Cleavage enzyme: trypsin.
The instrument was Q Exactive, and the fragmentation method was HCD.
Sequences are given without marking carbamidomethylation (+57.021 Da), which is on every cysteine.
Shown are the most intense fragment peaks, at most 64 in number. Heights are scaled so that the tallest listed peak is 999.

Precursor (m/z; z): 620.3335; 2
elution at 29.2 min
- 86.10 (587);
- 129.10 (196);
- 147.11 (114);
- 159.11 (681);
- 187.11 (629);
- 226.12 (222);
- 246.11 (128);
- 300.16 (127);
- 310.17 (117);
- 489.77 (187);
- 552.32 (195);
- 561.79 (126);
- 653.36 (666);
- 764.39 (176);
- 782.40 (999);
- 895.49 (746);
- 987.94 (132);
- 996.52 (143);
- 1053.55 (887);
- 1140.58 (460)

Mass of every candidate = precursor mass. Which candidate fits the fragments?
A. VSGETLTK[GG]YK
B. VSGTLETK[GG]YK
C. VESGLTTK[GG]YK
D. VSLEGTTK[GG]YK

B fits best.

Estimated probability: 99%
Marked peaks: 782.40: y5+; 1053.55: y8+; 895.49: y6+; 159.11: a2+; 653.36: y4+; 187.11: b2+; 86.10: imm L/I; 1140.58: y9+; 226.12: b3-H2O+; 129.10: y1-H2O+; 552.32: y3+; 489.77: y7-H2O++; 764.39: y5-H2O+; 996.52: y7+; 246.11: internal SGT; 561.79: y9-H2O++; 310.17: y2+; 147.11: y1+